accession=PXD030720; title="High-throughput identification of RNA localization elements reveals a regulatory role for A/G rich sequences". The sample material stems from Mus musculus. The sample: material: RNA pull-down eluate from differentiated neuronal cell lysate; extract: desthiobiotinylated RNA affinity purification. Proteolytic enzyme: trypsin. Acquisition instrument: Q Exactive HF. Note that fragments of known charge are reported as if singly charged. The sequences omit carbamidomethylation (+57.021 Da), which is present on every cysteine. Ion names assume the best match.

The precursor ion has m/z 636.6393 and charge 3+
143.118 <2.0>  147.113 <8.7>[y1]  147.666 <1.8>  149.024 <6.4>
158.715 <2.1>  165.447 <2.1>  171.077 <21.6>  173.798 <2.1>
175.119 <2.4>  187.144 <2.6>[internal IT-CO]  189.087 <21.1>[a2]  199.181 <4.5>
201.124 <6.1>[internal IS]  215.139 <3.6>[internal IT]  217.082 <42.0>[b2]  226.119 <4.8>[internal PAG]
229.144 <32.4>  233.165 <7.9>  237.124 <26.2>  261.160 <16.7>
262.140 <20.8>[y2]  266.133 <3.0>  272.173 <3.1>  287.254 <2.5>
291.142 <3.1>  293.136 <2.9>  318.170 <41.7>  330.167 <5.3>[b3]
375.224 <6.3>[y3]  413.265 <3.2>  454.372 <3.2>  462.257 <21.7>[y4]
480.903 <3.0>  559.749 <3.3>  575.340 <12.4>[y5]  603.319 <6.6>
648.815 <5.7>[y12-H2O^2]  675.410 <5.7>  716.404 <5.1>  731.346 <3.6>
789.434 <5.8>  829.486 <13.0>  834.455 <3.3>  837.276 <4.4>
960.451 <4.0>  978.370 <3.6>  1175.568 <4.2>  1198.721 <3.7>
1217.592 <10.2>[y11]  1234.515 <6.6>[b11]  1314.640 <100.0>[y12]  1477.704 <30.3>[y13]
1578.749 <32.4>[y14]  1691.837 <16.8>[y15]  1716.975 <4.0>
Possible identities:
1. TDITYPAGFMDVISIDK plus a sodium ion in place of a proton (+21.982 Da), site not determined | high, 90%
Protein match: Small ribosomal subunit protein eS4 (Rps4x, P62702)
Organism: Mus musculus
Precursor neutral mass: 1906.896 Da